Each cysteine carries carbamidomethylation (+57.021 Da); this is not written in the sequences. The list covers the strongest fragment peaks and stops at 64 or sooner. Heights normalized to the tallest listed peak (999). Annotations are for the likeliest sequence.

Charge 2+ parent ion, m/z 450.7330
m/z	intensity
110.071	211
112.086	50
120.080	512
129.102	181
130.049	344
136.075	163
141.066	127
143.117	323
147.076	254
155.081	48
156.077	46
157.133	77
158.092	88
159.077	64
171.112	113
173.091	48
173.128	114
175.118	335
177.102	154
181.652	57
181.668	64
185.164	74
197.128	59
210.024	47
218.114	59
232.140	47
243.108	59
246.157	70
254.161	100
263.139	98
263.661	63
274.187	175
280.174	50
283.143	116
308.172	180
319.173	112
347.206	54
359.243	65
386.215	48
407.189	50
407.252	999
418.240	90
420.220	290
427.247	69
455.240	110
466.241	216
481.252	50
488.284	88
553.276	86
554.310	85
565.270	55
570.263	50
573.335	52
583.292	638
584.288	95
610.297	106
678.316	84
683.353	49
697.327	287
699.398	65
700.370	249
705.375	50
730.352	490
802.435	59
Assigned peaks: 112.086 -> immonium R-NH3 | 120.080 -> immonium F | 136.075 -> immonium Y | 143.117 -> a2 | 158.092 -> y1-NH3 | 171.112 -> b2 | 175.118 -> y1 | 232.140 -> y2 | 283.143 -> y5-H2O(2+) | 319.173 -> y3 | 420.220 -> y4 | 481.252 -> b4 | 565.270 -> y5-H2O | 583.292 -> y5 | 730.352 -> y6
Interpretation: AVFYTSGR
Reliability: confident
Modifications: none
Elemental formula: C41H61N11O12
Theoretical neutral mass: 899.4501 Da
Mass error: +1.5 ppm
Share of listed intensity explained: 36%
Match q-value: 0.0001
Source protein: Uncharacterized oxidoreductase Rv2900c (Rv2900c, P9WJP9)
Residues: 171-178
Species: Mycobacterium tuberculosis
Order not shown by the fragments: A1-V2

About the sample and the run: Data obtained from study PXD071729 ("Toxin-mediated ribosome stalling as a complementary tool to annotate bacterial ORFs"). Sampled organism(s): Mycobacterium tuberculosis H37Rv. Enzymatic digestion was performed using trypsin. Measured on Orbitrap Eclipse.